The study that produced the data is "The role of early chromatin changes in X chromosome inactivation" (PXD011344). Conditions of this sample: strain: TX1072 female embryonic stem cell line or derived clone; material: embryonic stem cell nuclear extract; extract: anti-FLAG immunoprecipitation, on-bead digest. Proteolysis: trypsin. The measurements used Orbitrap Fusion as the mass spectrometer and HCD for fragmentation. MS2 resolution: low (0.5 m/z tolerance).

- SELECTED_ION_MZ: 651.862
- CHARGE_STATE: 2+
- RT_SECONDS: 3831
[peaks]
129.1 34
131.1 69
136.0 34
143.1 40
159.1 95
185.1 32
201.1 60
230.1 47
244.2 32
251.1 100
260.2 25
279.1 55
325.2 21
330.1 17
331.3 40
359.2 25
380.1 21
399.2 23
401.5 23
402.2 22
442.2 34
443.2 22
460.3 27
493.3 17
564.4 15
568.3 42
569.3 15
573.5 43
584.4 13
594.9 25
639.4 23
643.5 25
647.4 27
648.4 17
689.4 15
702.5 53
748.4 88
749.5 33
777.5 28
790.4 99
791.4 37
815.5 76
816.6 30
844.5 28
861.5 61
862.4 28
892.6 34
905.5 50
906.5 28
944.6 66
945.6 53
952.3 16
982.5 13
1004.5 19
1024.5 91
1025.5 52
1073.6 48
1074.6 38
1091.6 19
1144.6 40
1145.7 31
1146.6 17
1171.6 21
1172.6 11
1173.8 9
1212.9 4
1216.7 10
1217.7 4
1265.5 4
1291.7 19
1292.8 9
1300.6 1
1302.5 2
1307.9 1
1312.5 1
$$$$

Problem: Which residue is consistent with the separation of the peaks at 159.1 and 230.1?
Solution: With a residue mass of 71.0, alanine (A) matches the gap of 71.0.

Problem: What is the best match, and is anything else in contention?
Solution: SAAEELELTVLK, 99%

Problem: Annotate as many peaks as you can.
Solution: 260.2 is y2, 460.3 is y4, 573.5 is y5, 702.5 is y6, 815.5 is y7, 944.6 is y8, 1073.6 is y9, 1144.6 is y10, 159.1 is b2, 230.1 is b3, 129.1 is y1-18, 399.2 is y7-18^2+, 131.1 is a2, 359.2 is b4 or y3, 816.6 is y7 iso1, 1074.6 is y9 iso1, 1145.7 is y10 iso1

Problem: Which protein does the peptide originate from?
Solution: Alpha-catulin (Ctnnal1, O88327), residues 373 to 384.

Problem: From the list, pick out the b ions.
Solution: b2 and b3.

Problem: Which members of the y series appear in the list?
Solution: y2, y4, y5, y6, y7, y8, y9 and y10.